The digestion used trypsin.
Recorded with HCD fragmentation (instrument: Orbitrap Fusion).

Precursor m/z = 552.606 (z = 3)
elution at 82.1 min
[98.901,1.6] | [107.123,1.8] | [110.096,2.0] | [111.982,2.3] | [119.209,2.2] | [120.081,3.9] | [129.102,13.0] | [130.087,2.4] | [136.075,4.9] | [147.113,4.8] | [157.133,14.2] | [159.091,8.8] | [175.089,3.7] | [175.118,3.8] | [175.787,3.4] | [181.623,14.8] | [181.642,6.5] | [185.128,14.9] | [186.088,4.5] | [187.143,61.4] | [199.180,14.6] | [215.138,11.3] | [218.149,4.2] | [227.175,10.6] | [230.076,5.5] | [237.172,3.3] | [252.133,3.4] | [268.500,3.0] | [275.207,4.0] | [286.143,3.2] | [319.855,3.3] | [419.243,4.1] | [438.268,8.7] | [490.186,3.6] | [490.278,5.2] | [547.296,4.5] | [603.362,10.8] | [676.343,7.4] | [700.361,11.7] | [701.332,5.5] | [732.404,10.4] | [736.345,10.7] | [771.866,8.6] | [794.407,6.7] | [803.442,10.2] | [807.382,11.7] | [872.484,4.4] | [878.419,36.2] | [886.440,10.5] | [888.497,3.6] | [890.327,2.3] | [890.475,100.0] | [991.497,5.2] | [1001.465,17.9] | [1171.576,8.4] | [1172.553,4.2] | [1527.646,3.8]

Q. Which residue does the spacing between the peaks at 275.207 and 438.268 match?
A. The residue mass of tyrosine (Y) is 163.063, which matches the gap of 163.061.

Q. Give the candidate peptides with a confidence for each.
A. LAANDGIDWFDYKK
Probability correct: 99%
Other candidates: none found

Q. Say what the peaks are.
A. 147.113 is y1 +K, 275.207 is y2 +K, 438.268 is y3 +Y, 700.361 is y5 +FD, 886.440 is y6 +W, 1001.465 is y7 +D, 1171.576 is y9 +GI, 736.345 is y12(2+) +AND, 771.866 is y13(2+) +A, 185.128 is b2 +LA, 129.102 is y1-H2O, 130.087 is y1-NH3, 157.133 is a2, 120.081 is imm(F), 136.075 is imm(Y), 159.091 is imm(W)

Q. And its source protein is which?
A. Ferredoxin--NADP reductase, leaf isozyme 2, chloroplastic (LFNR2, Q8W493), residues 343 to 356; number of other genes with the same peptide: 1.

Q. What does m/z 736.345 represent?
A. The signal at m/z 736.345 corresponds to y12(2+), namely the last 12 residues (ANDGIDWFDYKK), charge 2+.

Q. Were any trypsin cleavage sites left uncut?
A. The chain stayed uncut after K13, which makes 1.

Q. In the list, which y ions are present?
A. y1, y2, y3, y5, y6, y7, y9, y12 and y13.